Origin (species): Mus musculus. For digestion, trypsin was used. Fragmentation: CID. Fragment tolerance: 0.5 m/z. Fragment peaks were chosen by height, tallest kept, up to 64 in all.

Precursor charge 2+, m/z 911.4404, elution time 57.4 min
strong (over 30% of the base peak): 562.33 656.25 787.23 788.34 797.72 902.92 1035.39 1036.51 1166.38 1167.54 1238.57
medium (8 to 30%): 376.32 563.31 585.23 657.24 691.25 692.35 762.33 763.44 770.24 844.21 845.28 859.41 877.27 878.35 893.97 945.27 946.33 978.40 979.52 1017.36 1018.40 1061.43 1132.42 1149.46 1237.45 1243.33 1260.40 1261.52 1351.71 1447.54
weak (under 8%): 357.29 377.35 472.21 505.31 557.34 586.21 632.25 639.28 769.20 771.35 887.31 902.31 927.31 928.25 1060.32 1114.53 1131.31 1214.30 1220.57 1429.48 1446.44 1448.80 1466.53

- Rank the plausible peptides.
  VEQDLAMGTDAEGEK(+229.16)
Confidence in the match: very strong
Other candidates: none

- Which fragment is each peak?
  [(376.32, "y1"), (505.31, "y2"), (562.33, "y3"), (691.25, "y4"), (762.33, "y5"), (877.27, "y6"), (978.40, "y7"), (1035.39, "y8"), (1166.38, "y9"), (1237.45, "y10"), (797.72, "y13(2+)"), (472.21, "b4"), (585.23, "b5"), (656.25, "b6"), (787.23, "b7"), (844.21, "b8"), (945.27, "b9"), (1060.32, "b10"), (1131.31, "b11"), (1260.40, "b12"), (1446.44, "b14"), (859.41, "y6-18"), (1017.36, "y8-18"), (1018.40, "y8-17"), (1149.46, "y9-17"), (1220.57, "y10-17"), (1447.54, "y12-18"), (788.34, "y13-18(2+)"), (639.28, "b6-17"), (769.20, "b7-18"), (770.24, "b7-17"), (927.31, "b9-18"), (1243.33, "b12-17"), (1429.48, "b14-17"), (902.31, "prec-18(2+)"), (377.35, "y1 13C"), (563.31, "y3 13C")]

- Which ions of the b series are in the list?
  b4, b5, b6, b7, b8, b9, b10, b11, b12 and b14.

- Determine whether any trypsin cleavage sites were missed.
  Missed cleavages: none.